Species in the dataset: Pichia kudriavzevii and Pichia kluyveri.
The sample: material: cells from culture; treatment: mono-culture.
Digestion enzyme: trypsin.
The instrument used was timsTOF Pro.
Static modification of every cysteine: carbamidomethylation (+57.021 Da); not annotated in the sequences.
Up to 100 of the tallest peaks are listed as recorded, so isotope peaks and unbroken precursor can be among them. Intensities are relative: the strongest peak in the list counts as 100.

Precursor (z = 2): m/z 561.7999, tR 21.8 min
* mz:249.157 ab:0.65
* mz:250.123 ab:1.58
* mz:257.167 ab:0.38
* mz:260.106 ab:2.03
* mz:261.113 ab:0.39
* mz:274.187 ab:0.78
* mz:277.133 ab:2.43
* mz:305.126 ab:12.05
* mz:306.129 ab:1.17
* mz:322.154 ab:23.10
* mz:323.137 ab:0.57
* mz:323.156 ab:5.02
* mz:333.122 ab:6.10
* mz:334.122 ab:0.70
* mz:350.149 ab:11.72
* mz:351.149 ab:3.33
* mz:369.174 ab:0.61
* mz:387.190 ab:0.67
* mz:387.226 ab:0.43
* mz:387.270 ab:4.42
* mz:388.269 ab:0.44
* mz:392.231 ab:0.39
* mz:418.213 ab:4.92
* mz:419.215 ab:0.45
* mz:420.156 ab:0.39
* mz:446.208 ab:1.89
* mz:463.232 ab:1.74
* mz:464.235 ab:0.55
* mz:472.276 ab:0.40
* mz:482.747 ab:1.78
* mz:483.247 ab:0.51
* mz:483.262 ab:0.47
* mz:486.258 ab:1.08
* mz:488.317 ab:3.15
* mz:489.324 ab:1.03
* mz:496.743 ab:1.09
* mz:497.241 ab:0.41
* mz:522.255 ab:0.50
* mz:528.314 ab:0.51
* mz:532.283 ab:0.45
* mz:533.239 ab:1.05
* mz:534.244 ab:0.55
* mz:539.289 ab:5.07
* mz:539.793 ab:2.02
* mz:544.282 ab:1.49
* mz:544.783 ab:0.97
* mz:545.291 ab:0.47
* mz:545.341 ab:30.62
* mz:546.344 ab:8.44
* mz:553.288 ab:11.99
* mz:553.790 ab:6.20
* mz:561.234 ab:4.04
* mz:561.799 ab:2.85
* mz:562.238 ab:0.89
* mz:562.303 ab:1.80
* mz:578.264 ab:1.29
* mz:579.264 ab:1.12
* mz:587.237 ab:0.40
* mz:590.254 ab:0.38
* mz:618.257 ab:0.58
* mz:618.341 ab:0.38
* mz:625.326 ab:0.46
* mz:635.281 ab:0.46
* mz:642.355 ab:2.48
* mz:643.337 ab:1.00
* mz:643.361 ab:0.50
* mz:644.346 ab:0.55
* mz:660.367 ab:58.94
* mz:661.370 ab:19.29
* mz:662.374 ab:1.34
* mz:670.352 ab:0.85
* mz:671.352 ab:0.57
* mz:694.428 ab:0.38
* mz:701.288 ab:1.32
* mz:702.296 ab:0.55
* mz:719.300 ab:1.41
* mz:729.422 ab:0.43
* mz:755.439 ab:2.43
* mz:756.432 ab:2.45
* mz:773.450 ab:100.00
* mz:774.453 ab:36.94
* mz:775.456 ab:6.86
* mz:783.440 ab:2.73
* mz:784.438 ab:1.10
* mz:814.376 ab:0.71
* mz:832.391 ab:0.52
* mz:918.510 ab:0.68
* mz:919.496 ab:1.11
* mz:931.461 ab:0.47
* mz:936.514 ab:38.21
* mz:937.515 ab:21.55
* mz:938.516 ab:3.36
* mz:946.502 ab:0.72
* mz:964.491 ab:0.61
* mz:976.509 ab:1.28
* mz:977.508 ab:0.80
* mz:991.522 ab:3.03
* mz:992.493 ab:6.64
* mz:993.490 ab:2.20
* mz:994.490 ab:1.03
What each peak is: 274.187 y2 +VR, 387.270 y3 +L, 488.317 y4 +T, 545.341 y5 +G, 660.367 y6 +D, 773.450 y7 +I, 387.226 y7²⁺, 936.514 y8 +Y, 350.149 b2 +WY, 463.232 b3 +I, 578.264 b4 +D, 635.281 b5 +G, 528.314 y5-NH3, 642.355 y6-H2O, 643.337 y6-NH3, 755.439 y7-H2O, 756.432 y7-NH3, 918.510 y8-H2O, 919.496 y8-NH3, 322.154 a2, 553.288 precursor-NH3²⁺, 561.799 precursor²⁺, 387.190 internal IDGT, 323.156 a2+i, 351.149 b2+i, 464.235 b3+i, 489.324 y4+i, 546.344 y5+i, 553.790 precursor-NH3²⁺+i, 562.303 precursor²⁺+i, 643.361 y6-H2O+i, 644.346 y6-NH3+i, 661.370 y6+i, 662.374 y6+2i, 774.453 y7+i, 775.456 y7+2i, 937.515 y8+i, 938.516 y8+2i
Candidate sequences:
1. WYIDGTLVR | very high, 99%
PTMs: none
Elemental formula: C53H79N13O14
Monoisotopic mass: 1121.5869 Da
Precursor error: -1.5 ppm
Intensity explained: 82%
Cleavages seen: 7 of 8
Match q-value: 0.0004
Protein: Crh-like protein (DAPK24_041330, A0AAV5R867)
Organism: Pichia kluyveri
Neutral mass: 1121.585 Da